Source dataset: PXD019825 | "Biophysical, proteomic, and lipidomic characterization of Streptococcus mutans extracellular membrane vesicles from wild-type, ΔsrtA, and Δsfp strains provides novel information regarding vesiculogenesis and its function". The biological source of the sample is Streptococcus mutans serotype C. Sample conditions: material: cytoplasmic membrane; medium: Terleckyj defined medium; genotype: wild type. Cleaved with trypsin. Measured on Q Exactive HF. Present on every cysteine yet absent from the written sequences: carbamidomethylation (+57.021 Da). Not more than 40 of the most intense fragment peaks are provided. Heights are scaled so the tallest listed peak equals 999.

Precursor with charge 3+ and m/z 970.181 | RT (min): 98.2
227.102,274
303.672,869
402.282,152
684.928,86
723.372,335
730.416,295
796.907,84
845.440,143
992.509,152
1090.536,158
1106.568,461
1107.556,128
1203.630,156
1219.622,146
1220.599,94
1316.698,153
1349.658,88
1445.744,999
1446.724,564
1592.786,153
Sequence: GNYTLGVKEQLIFPEINFDNVDKVR
Est. probability: 90%
Mods: none; Chemical formula: C132H206N34O40; Theoretical neutral mass: 2907.5131 Da; Intensity explained: 77%; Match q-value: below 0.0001; Taxon: Streptococcus mutans; Measured neutral mass: 2907.521 Da; Residues the ladder does not order: G1-Q10, P14-E15, N20-D22, K23-R25
What each peak is: y3 at 402.282, y6 at 730.416, y7 at 845.440, y8 at 992.509, y9 at 1106.568, y10 at 1219.622, y12 at 1445.744, y12^2+ at 723.372, y13 at 1592.786, y13^2+ at 796.907, b10 at 1090.536, b11 at 1203.630, b12 at 1316.698, b13-NH3 at 1446.724, internal PE at 227.102